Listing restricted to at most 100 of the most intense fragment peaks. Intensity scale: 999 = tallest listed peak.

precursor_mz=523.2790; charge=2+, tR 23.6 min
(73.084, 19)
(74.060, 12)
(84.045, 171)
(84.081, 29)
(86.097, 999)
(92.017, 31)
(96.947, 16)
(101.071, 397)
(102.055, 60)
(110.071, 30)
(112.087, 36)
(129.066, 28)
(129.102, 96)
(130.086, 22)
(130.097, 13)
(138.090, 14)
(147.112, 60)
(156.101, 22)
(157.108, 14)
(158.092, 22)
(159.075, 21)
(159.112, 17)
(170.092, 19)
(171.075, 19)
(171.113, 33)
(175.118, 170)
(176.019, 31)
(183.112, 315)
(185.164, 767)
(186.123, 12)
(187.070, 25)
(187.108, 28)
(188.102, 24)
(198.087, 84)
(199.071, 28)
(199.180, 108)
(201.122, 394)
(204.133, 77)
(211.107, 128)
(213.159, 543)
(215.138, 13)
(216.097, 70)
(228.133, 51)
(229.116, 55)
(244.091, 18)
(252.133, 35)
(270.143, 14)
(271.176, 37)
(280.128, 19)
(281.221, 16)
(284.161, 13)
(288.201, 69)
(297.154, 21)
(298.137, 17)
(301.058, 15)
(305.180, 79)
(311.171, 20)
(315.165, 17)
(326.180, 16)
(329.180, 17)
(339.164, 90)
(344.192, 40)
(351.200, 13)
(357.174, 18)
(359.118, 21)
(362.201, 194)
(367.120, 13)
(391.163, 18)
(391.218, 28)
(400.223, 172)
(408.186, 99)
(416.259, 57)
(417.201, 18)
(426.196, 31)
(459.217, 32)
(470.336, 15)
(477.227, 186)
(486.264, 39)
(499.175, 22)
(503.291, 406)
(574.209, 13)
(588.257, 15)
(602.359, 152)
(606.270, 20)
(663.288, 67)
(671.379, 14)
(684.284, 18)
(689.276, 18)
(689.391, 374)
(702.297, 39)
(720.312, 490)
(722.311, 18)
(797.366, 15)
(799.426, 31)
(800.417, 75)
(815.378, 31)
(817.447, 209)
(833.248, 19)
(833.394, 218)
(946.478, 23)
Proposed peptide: VLIGGEN(deam)GTGK, very strong
Chemical formula: C44H76N12O17; Error: -1.6 ppm; Explained intensity: 52%; From protein: Nitrogen assimilation regulatory protein NtrX (ntrX, A0A0K2G9K9); Protein's organism: Nitrospira moscoviensis; Neutral mass: 1044.543 Da; Stretches of unproven order: none
Fragment matches:
  74.060 Imm-T
  84.045 Imm-E-18
  84.081 Imm-K-17
  86.097 Imm-L/I
  102.055 Imm-E
  129.102 y1-18
  130.086 y1-17
  147.112 y1
  159.075 int GT
  171.113 int IG
  185.164 a2
  186.123 y2-18
  187.070 int GE
  187.108 y2-17
  198.087 int GTG-18
  204.133 y2
  213.159 b2
  216.097 int GTG
  228.133 int IGG
  244.091 int GGE
  305.180 y3
  344.192 y4-18
  357.174 int IGGE
  359.118 int GGEN(deam)
  362.201 y4
  417.201 y9^2
  459.217 y5-18
  477.227 y5
  588.257 y6-18
  606.270 y6
  663.288 y7
  702.297 y8-18
  720.312 y8
  815.378 y9-18
  833.394 y9
  946.478 y10

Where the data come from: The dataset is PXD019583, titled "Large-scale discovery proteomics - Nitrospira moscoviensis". The analysed material came from Nitrospira moscoviensis. Conditions of this sample: run type: fraction series; strain: M-1; genome: NZ_CP011801.1; material: cells; medium: NOB mineral salts medium with nitrite; setting: membrane bioreactor, steady state; extract: soluble protein fraction, high pH reversed-phase fractionated; fraction: high pH fraction 2. Protease: trypsin. Run on Q Exactive.